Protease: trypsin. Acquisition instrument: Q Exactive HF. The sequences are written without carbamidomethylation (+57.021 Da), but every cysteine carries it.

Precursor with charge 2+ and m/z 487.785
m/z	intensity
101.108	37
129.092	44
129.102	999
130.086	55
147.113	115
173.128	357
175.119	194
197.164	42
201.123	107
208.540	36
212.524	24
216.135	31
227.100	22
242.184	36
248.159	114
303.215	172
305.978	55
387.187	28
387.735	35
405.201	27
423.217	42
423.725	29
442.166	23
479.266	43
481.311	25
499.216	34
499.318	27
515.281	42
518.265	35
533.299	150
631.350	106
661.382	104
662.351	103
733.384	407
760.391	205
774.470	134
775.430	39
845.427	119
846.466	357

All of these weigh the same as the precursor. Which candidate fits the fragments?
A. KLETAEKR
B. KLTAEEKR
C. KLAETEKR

C
Matched b and y ions: 5 for A, 5 for B and 7 for C.

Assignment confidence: 99%
Explained peaks: 101.108 a1; 175.119 y1; 242.184 b2; 303.215 y2; 479.266 p-NH3++; 533.299 y4; 662.351 y5; 733.384 y6; 846.466 y7